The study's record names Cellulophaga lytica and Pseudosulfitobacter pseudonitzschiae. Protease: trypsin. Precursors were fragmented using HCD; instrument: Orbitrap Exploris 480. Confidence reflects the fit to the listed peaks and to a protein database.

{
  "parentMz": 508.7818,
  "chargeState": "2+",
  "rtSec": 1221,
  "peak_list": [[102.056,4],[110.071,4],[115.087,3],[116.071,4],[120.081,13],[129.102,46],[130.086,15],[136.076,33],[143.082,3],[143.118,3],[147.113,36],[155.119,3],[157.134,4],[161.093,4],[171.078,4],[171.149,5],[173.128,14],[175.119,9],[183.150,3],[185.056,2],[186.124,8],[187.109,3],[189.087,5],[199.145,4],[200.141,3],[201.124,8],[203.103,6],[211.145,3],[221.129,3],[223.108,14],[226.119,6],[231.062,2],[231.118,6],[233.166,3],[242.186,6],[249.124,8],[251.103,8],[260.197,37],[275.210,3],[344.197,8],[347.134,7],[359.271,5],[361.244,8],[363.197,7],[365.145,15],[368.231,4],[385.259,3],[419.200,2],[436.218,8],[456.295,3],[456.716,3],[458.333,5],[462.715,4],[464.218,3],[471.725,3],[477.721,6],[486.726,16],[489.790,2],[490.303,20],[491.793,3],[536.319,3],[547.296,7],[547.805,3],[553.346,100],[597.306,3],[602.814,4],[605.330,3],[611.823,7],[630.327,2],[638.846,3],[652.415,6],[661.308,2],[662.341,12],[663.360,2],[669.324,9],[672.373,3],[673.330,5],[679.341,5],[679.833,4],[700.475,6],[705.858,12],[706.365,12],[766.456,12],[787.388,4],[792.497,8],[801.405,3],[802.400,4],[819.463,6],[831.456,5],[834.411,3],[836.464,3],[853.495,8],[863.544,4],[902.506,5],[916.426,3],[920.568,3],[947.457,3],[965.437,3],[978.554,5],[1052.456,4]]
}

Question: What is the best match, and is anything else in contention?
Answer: YSNVPAPLR
Estimated confidence: confident, 99%
Runners-up: none in contention

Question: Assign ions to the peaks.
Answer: y1 175.119, y3 385.259, y4 456.295, y5 553.346, y6 652.415, y7 766.456, y8 853.495, b2 251.103, b3 365.145, b4 464.218, y3-NH3 368.231, y5-NH3 536.319, y8-NH3 836.464, b3-H2O 347.134, a2 223.108, a4 436.218, imm(Y) 136.076

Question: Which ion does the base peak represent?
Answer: The ion at m/z 553.346 is y5, corresponding to the last 5 residues (PAPLR), charge 1+.

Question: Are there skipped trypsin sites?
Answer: No.